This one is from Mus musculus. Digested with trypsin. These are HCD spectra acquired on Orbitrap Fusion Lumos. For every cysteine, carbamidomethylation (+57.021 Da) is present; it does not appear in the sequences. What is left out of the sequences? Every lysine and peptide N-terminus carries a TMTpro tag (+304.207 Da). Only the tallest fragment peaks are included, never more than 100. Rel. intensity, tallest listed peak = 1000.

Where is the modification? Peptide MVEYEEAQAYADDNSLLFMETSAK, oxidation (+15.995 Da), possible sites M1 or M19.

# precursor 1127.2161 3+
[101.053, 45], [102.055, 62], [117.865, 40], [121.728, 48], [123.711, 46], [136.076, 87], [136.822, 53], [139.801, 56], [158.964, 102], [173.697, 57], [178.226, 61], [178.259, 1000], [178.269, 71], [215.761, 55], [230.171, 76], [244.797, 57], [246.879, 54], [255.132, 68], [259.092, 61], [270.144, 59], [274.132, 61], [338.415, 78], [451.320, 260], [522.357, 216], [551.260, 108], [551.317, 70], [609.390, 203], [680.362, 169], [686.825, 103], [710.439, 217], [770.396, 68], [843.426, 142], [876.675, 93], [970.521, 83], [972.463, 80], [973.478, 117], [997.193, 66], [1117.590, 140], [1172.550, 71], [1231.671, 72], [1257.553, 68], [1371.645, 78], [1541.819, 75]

The modification is assigned to M1: M(ox)VEYEEAQAYADDNSLLFMETSAK. b3 at 680.362, b4 at 843.426 and y7 at 1117.590: consistent with M1, not with M19.

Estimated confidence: 0.99
Peak identities: 102.055 = immonium E; 136.076 = immonium Y; 451.320 = y1; 522.357 = y2; 551.317 = b2; 609.390 = y3; 680.362 = b3; 710.439 = y4; 843.426 = b4; 970.521 = y6; 972.463 = b5; 1117.590 = y7; 1172.550 = b7; 1371.645 = b9